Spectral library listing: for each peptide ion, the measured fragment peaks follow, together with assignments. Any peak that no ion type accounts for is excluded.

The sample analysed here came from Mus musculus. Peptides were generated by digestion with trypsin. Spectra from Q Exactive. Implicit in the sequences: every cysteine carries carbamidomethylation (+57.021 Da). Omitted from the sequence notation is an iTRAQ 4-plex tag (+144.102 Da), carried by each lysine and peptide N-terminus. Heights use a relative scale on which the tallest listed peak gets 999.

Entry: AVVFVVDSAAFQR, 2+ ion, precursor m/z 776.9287
101.071 22 imm(Q)
112.087 19 imm(R-NH3)
120.081 133 imm(F)
145.108 205 tag ion
158.092 50 y1-NH3
159.076 20 int(SA)
171.149 27 int(VV-CO)
175.119 321 y1
188.151 207 a1
191.118 27 int(AF-CO)
199.144 31 int(VV)
215.103 18 int(VD)
216.146 710 b1
219.113 19 int(AF)
219.149 74 int(VF-CO)
230.114 46 int(SAA)
247.144 104 int(VF)
256.093 53 int(DSA-H2O)
274.104 38 int(DSA)
276.134 70 int(FQ)
284.124 25 int(VDS-H2O)
286.151 131 y2-NH3
287.220 242 a2
302.134 24 int(VDS)
303.177 63 y2
315.215 999 b2
345.140 108 int(DSAA)
346.212 82 int(VVF)
347.170 21 int(AFQ)
373.169 22 int(VDSA)
377.182 20 int(SAAF)
386.288 223 a3
414.283 789 b3
433.219 97 y3-NH3
445.281 25 int(VVFV)
450.246 49 y3
461.240 30 int(FVVD)
504.256 34 y4-NH3
521.283 60 y4
533.358 109 a4
561.352 304 b4
592.322 58 y5
660.421 107 b5
661.342 36 y6-H2O
662.330 29 y6-NH3
679.352 918 y6
759.486 19 b6
794.379 205 y7
874.517 20 b7
893.448 316 y8
992.516 325 y9
1121.577 20 y10-H2O
1139.584 523 y10
1238.653 266 y11
1337.720 122 y12
Confidence: 90%

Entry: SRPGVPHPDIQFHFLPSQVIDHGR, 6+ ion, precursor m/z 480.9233
101.071 64 imm(Q)
110.071 697 imm(H)
120.081 277 imm(F)
145.108 142 tag ion
175.119 94 y1
185.103 26 y3^2
232.140 49 b1
295.139 25 int(PSQ-H2O)
313.150 33 int(PSQ)
321.198 999 b5^2
341.217 27 int(QVI)
352.173 30 y3-NH3
363.197 86 b9^3
369.199 320 y3
369.722 142 b6^2
438.252 109 b7^2
443.578 64 b11^3
454.229 35 int(PDIQ)
484.226 124 y4
538.287 64 b13^3
544.292 131 b9^2
597.311 104 y5
600.834 54 b10^2
613.391 142 a5
641.388 228 b5
664.864 172 b11^2
696.380 54 y6
738.403 95 b12^2
806.927 29 b13^2
807.423 34 b13^2 M+1
875.497 67 b7
911.469 44 y8
Confidence: 99%

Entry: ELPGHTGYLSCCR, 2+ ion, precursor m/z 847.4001
110.071 412 imm(H)
133.043 55 imm(C(cam))
145.109 342 tag ion
158.092 67 y1-NH3
167.092 88 int(GH-CO)
175.119 190 y1
195.087 93 int(GH)
239.114 107 int(HT)
246.156 457 a1
274.151 999 b1
292.140 140 int(PGH)
318.123 137 y2-NH3
335.148 97 y2
359.242 85 a2
387.235 400 b2
393.187 67 int(PGHT)
478.154 68 y3-NH3
495.179 53 y3
541.308 54 b4
565.183 78 y4-NH3
568.244 144 y9-H2O^2
582.212 179 y4
613.274 134 int(PGHTGY)
645.279 84 y11-H2O^2
654.289 77 y11^2
695.296 184 y5
858.358 106 y6
898.357 70 y7-NH3
915.381 393 y7
998.419 92 y8-H2O
1016.428 474 y8
1153.491 80 y9
1210.502 202 y10
1290.538 126 y11-NH3
1307.560 691 y11
1420.643 82 y12
Confidence: 99%